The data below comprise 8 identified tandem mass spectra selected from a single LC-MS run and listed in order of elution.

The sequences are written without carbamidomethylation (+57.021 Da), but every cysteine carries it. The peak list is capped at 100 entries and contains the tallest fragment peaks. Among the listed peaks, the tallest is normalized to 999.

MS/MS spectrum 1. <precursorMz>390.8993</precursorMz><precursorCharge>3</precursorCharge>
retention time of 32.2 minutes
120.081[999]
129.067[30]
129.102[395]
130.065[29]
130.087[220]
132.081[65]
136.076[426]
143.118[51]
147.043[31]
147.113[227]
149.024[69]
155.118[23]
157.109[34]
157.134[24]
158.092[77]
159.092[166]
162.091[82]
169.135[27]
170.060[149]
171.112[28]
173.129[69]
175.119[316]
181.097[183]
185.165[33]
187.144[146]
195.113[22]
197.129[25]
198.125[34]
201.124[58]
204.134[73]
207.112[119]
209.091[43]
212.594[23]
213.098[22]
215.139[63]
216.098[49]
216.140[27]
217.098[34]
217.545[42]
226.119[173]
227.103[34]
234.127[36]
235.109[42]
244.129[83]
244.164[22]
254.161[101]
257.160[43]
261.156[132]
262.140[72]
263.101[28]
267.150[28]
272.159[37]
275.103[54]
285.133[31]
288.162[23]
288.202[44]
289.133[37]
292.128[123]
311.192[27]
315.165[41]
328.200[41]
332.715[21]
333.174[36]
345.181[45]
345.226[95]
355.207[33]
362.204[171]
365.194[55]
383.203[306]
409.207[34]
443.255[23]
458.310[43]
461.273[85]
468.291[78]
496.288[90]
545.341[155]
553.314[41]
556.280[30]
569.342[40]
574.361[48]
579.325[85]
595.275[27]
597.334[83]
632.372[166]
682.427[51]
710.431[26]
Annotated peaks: y1+ = 147.11 | y2+ = 261.16 | y3+ = 362.20 | y4+ = 461.27 | y5+ = 574.36 | b2+ = 254.16 | b3+ = 383.20 | b4+ = 496.29 | b5+ = 597.33 | b6+ = 710.43 | y1-H2O+ = 129.10 | y1-NH3+ = 130.09 | y2-NH3+ = 244.13 | y3-NH3+ = 345.18 | y4-H2O+ = 443.26 | b3-H2O+ = 365.19 | b5-H2O+ = 579.33 | a3+ = 355.21 | a4+ = 468.29 | a5+ = 569.34 | a6+ = 682.43 | internal-VTN = 315.17
Possible sequences:
  RPEITLVTNK: 99%

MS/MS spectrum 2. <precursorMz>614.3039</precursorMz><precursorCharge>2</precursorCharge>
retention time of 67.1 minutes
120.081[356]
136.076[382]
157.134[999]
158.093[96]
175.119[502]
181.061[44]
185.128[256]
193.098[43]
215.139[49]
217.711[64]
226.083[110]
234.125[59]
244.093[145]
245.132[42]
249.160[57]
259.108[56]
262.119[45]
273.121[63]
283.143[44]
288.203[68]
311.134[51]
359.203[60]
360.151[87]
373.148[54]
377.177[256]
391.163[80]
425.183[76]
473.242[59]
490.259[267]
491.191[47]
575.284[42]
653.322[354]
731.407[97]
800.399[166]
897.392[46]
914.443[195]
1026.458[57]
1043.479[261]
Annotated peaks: y1+ = 175.12 | y3+ = 377.18 | y4+ = 490.26 | y5+ = 653.32 | y6+ = 800.40 | y7+ = 914.44 | y8+ = 1043.48 | b2+ = 185.13 | b5+ = 575.28 | y1-NH3+ = 158.09 | y2-NH3+ = 273.12 | y3-NH3+ = 360.15 | y4-NH3+ = 473.24 | y7-NH3+ = 897.39 | y8-NH3+ = 1026.46 | a2+ = 157.13 | internal-EN-H2O = 226.08 | internal-NF-CO = 234.13 | internal-EN = 244.09 | internal-NF = 262.12 | internal-ENF-H2O = 373.15 | internal-ENF = 391.16 | internal-NFY = 425.18 | imm(F) = 120.08 | imm(Y) = 136.08
Possible sequences:
  AIENFYISDR: 99%

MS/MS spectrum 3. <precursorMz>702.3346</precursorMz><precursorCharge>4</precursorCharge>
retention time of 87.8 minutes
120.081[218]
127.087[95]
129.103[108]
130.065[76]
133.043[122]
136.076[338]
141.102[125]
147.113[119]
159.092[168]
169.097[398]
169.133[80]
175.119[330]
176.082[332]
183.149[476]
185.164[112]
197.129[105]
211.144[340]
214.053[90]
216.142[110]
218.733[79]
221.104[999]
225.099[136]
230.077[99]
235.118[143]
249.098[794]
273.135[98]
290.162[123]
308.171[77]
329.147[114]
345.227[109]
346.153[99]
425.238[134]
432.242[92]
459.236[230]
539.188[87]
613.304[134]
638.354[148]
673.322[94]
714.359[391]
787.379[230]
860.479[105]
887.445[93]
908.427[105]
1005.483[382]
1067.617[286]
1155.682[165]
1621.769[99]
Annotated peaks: y1+ = 175.12 | y4+ = 613.30 | y5+ = 714.36 | y7+ = 908.43 | y8+ = 1005.48 | b2+ = 249.10 | b3+ = 346.15 | b4+ = 459.24 | b6+ = 673.32 | b7+ = 787.38 | a2+ = 221.10 | internal-PA-CO = 141.10 | internal-PA = 169.10 | internal-PL-CO = 183.15 | internal-PL = 211.14 | internal-DN = 230.08 | internal-HP = 235.12 | internal-VDN = 329.15 | internal-PLVD = 425.24 | internal-PLVDNV = 638.35 | imm(F) = 120.08 | imm(C(cam)) = 133.04 | imm(Y) = 136.08
Possible sequences:
  [-17.0265]-QHPLVDNVYHPALSSCPGHTYFQR: 90%

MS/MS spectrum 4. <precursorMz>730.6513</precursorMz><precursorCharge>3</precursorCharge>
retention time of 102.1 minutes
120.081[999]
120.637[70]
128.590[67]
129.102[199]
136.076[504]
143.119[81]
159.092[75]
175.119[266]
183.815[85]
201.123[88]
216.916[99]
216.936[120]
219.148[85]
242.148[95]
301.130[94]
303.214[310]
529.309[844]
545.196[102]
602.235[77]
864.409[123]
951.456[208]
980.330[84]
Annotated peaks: y1+ = 175.12 | y2+ = 303.21 | y4+ = 529.31 | y7+ = 864.41 | y8+ = 951.46 | b4+ = 545.20 | internal-YH = 301.13 | imm(F) = 120.08 | imm(Y) = 136.08
Possible sequences:
  EDYHFDDGLFSGYDPEKR: 90%

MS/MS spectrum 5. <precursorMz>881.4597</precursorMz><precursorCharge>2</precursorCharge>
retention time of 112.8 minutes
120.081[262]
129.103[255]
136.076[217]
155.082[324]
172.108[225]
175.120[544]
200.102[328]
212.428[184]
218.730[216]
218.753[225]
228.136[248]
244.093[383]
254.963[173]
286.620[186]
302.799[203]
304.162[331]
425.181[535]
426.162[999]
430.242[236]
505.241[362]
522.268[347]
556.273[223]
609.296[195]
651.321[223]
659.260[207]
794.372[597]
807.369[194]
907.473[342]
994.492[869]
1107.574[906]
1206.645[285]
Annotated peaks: y1+ = 175.12 | y4+ = 522.27 | y5+ = 609.30 | y7+ = 794.37 | y8+ = 907.47 | y9+ = 994.49 | y10+ = 1107.57 | y11+ = 1206.65 | b2+ = 200.10 | b6+ = 556.27 | y4-NH3+ = 505.24 | b5-H2O+ = 425.18 | b5-NH3+ = 426.16 | a2+ = 172.11 | internal-GAD = 244.09 | imm(Y) = 136.08
Possible sequences:
  QAGADLVLSINASPYSR: 99%

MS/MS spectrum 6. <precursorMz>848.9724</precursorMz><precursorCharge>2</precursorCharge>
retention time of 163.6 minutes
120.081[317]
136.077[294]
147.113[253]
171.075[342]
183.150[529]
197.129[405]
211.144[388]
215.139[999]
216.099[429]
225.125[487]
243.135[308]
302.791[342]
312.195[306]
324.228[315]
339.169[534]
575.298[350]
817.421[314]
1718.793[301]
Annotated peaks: y1+ = 147.11 | y5+ = 575.30 | y7+ = 817.42 | b2+ = 243.14 | b2-H2O+ = 225.13 | b3-H2O+ = 339.17 | a2+ = 215.14 | internal-PL-CO = 183.15 | internal-PL = 211.14 | internal-NT = 216.10 | internal-PLL = 324.23
Possible sequences:
  EINTPLLVLEAELDK: 90%

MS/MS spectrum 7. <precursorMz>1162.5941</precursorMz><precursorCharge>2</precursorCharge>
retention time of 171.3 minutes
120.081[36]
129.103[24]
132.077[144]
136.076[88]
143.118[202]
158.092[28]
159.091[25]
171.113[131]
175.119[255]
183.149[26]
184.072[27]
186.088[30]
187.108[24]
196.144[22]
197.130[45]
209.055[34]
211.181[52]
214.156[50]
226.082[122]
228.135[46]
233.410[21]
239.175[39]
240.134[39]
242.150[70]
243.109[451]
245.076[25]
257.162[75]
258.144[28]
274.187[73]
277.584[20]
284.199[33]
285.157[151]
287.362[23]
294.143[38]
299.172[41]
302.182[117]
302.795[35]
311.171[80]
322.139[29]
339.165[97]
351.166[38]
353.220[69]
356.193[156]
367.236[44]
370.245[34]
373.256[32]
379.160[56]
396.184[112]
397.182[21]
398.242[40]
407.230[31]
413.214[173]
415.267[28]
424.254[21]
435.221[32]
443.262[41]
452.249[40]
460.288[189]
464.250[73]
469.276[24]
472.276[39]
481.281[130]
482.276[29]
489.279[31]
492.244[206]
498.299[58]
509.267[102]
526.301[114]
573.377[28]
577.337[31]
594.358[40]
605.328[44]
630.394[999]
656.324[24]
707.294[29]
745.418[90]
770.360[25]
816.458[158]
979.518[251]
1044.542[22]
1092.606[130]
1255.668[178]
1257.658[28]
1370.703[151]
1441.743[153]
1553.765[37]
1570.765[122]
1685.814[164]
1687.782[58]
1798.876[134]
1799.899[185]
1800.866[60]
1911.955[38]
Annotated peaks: y1+ = 175.12 | y2+ = 274.19 | y3+ = 373.26 | y4+ = 460.29 | y5+ = 573.38 | y6+ = 630.39 | y7+ = 745.42 | y8+ = 816.46 | y9+ = 979.52 | y10+ = 1092.61 | y11+ = 1255.67 | y12+ = 1370.70 | y13+ = 1441.74 | y14+ = 1570.77 | y15+ = 1685.81 | y16+ = 1798.88 | y17+ = 1911.96 | b2+ = 171.11 | b3+ = 285.16 | b4+ = 413.21 | b5+ = 526.30 | y1-NH3+ = 158.09 | y4-NH3+ = 443.26 | y14-NH3+ = 1553.77 | b4-NH3+ = 396.18 | b5-NH3+ = 509.27 | a2+ = 143.12 | a3+ = 257.16 | internal-SV = 187.11 | internal-QL-CO = 214.16 | internal-LN = 228.14 | internal-GIS-H2O = 240.13 | internal-QL = 242.15 | internal-NQ = 243.11 | internal-DE = 245.08 | internal-GIS = 258.14 | internal-LNQ = 356.19 | internal-LNQL = 469.28 | imm(Y) = 136.08
Possible sequences:
  GLNQLLDEADYLYADGISVVR: 99%

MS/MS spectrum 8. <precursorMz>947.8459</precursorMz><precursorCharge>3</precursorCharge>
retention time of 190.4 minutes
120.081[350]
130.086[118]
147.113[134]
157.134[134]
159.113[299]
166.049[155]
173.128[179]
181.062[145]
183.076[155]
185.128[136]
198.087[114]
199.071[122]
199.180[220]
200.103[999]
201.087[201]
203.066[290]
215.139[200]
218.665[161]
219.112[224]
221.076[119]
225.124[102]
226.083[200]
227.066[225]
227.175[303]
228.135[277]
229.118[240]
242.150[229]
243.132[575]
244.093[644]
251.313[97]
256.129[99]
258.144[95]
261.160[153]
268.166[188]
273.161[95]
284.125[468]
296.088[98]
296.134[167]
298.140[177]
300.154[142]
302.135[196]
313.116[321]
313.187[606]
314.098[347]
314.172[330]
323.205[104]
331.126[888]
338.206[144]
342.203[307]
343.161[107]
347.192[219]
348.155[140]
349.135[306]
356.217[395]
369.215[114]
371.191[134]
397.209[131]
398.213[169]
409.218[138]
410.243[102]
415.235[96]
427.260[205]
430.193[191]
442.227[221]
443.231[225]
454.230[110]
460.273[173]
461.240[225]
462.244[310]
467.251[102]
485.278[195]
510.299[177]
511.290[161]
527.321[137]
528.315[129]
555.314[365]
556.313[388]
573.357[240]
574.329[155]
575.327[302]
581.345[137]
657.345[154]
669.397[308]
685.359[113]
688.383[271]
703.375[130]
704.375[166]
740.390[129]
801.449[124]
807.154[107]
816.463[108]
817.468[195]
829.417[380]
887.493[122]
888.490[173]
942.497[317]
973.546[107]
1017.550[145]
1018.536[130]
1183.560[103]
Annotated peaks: y1+ = 147.11 | y3+ = 347.19 | y4+ = 460.27 | y5+ = 573.36 | y6+ = 688.38 | y9+ = 973.55 | b3+ = 296.13 | b4+ = 409.22 | b8+ = 829.42 | b9+ = 942.50 | y1-NH3+ = 130.09 | y2-H2O+ = 258.14 | imm(F) = 120.08
Possible sequences:
  TGHLFTTAIQDSIALLDAATIDLLAEK: 90%

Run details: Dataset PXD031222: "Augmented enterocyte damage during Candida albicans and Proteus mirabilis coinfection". The study's record names Candida albicans and Proteus mirabilis HI4320. The sample: strain: HI4320; medium: KBM cell culture medium; treatment: none (unconditioned medium); time: 5 h. Digest: trypsin. The experiment used Q Exactive HF as its mass spectrometer.